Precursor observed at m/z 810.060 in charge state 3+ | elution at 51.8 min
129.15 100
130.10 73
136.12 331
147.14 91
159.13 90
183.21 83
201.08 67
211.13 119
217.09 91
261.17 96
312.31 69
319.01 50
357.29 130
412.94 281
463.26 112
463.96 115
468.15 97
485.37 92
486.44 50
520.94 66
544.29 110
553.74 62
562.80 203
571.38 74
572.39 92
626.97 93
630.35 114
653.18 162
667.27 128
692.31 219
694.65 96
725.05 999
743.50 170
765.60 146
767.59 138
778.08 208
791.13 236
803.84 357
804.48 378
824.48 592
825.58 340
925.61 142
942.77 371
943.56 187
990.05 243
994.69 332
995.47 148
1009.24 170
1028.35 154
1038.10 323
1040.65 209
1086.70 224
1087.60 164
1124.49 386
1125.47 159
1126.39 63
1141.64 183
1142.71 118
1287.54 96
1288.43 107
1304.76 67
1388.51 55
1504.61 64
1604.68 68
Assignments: 147.14 [y1]; 357.29 [y3]; 485.37 [y4]; 824.48 [y7]; 412.94 [y7²⁺]; 925.61 [y8]; 463.26 [y8²⁺]; 1040.65 [y9]; 520.94 [y9²⁺]; 1304.76 [y11]; 653.18 [y11²⁺]; 201.08 [b2]; 630.35 [b5]; 1124.49 [b9]; 1287.54 [b10]; 1388.51 [b11]; 694.65 [b11²⁺]; 1604.68 [b13]; 129.15 [y1-H2O]; 553.74 [b9-H2O²⁺]; 743.50 [b12-H2O²⁺ or y18³⁺]; 1141.64 [y10 or b19²⁺]; 136.12 [Y immonium]; 159.13 [W immonium]; 825.58 [y7 13C]; 1125.47 [b9 13C]
Proposed peptides:
1) AEWRSSYEDYTDTPLEKPLK - 0.99
Intensity explained: 38%
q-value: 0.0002
Protein's organism: Mus musculus
Precursor neutral mass: 2427.158 Da

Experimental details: The sample analysed here came from Mus musculus. The sample: strain: Swiss; material: brain synaptic membrane fraction; time: postnatal day 15. The enzyme used for digestion was trypsin. Spectra were recorded on Orbitrap Fusion using HCD fragmentation. Fragments were measured at unit resolution, so match them within 0.5 m/z.